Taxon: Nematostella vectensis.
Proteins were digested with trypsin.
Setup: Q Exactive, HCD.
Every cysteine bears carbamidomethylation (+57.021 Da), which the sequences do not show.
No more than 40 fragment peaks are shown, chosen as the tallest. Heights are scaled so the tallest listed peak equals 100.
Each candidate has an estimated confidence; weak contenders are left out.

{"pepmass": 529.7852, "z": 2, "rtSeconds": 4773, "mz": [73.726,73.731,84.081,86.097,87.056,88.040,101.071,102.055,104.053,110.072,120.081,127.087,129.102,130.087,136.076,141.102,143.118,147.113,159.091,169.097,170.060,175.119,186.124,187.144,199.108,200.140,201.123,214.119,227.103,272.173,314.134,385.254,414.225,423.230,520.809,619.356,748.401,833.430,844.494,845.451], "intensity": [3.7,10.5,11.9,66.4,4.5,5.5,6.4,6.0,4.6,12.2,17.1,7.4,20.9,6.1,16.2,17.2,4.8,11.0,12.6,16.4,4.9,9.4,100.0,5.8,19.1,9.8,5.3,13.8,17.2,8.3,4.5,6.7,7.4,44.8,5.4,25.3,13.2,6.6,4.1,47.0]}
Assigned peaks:
y1+ 175.119
y2+ 272.173
y3+ 385.254
y5+ 619.356
y6+ 748.401
y7+ 845.451
y7++ 423.230
b2+ 214.119
y7-H2O++ 414.225
a1+ 87.056
a2+ 186.124
int PE-CO 199.108
int PE 227.103
int PES 314.134
imm(L/I) 86.097
imm(E) 102.055
imm(F) 120.081
Proposed sequence: NVPESFLPR - 0.99
Mods: none
Precursor error: +0.2 ppm
Peptide ends: one end was not made by the enzyme
Stretches of unproven order: N1-V2, S5-F6